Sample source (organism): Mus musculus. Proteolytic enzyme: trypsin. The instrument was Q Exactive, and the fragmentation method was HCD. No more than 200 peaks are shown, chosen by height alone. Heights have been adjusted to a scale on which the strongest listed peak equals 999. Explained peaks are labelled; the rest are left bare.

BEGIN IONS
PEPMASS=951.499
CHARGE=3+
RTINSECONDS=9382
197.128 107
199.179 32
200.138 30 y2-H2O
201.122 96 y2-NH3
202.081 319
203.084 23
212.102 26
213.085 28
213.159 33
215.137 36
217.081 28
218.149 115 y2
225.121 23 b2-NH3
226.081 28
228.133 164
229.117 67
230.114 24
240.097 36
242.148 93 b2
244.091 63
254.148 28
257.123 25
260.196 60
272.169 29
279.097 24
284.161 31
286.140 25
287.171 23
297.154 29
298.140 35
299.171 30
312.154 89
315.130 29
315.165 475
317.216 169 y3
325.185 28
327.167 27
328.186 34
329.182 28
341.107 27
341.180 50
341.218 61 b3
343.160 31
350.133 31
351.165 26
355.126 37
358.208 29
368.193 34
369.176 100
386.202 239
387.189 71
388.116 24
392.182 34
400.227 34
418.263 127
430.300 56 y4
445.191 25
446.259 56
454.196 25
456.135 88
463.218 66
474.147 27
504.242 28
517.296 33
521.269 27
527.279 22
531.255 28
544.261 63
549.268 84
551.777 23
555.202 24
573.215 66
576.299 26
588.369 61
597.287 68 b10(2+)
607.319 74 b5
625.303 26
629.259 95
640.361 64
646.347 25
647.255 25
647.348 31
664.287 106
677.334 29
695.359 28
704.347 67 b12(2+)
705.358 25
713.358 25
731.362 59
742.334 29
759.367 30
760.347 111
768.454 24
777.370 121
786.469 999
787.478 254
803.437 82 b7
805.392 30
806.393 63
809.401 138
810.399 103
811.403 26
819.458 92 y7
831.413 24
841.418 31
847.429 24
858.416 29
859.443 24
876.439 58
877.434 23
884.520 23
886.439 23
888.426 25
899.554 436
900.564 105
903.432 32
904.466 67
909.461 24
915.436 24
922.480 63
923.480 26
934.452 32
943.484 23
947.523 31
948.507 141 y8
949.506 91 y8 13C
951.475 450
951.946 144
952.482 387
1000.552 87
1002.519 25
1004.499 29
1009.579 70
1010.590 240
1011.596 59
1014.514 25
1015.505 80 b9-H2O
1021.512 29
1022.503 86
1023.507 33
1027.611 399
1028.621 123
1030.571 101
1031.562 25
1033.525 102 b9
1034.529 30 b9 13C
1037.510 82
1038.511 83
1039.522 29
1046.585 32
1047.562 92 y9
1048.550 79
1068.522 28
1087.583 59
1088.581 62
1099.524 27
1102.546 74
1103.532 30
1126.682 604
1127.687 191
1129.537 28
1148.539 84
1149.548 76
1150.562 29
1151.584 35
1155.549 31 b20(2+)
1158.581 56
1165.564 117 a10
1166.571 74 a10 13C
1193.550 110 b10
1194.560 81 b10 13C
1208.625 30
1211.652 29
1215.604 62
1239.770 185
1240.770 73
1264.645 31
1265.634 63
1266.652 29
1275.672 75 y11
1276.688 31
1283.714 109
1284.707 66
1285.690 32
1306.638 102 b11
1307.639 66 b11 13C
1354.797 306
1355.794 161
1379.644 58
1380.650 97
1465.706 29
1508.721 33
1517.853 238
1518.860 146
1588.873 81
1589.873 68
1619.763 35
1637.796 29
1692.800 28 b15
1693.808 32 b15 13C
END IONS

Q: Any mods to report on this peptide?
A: Yes. Present: carbamidomethylation on C10, deamidation on Q18 and oxidation on M20.

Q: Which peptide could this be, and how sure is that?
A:
- LQVEHPVTEC[Carbamidomethyl]ITGLDLVQ[Deamidated]EM[Oxidation]ILVAK, 0.99

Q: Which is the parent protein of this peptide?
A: Propionyl-CoA carboxylase alpha chain, mitochondrial (Pcca, Q91ZA3), residues 350 to 374.

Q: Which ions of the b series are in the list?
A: b2, b3, b5, b7, b9, b10, b11, b12, b15 and b20.

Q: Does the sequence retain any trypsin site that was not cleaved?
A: It has none.

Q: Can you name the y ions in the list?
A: y2, y3, y4, y7, y8, y9 and y11.